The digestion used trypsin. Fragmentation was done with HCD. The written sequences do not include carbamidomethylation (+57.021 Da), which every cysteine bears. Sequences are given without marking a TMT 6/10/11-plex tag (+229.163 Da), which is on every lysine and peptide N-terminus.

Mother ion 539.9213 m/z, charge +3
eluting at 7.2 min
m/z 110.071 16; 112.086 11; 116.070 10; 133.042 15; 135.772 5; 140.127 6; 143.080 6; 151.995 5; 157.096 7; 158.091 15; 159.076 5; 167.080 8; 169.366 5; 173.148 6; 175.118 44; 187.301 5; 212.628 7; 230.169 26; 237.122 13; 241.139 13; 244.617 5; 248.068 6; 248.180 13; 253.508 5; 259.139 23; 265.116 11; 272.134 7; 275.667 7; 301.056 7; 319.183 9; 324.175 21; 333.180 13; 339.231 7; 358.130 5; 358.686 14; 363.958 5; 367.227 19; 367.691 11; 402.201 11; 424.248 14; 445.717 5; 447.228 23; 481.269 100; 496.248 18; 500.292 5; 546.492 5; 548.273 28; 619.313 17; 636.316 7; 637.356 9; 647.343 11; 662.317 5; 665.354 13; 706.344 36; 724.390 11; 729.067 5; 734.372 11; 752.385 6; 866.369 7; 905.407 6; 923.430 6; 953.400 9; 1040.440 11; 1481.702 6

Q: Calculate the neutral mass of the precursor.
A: 1616.742 Da, where the mass equals 3 times (m/z − 1.00728).

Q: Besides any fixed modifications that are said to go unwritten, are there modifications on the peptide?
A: None.

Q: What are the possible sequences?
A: HGGPSSCSATGTNR
Confidence: 99%

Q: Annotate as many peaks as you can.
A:
| m/z | ion |
|---|---|
| 175.118 | y(1) |
| 447.228 | y(4) |
| 548.273 | y(5) |
| 619.313 | y(6) |
| 706.344 | y(7) |
| 866.369 | y(8) |
| 953.400 | y(9) |
| 1040.440 | y(10) |
| 367.227 | b(1) |
| 424.248 | b(2) |
| 212.628 | b(2) 2+ |
| 481.269 | b(3) |
| 241.139 | b(3) 2+ |
| 665.354 | b(5) |
| 333.180 | b(5) 2+ |
| 752.385 | b(6) |
| 158.091 | y(1)-NH3 |
| 272.134 | y(2)-NH3 |
| 647.343 | b(5)-H2O |
| 324.175 | b(5)-H2O 2+ |
| 734.372 | b(6)-H2O |
| 367.691 | b(6)-H2O 2+ |
| 339.231 | a(1) |
| 637.356 | a(5) |
| 724.390 | a(6) |
| 159.076 | internal SA |
| 248.068 | internal SC |
| 110.071 | immonium H |
| 112.086 | immonium R-NH3 |
| 133.042 | immonium C(cam) |
| 230.169 | whole tag |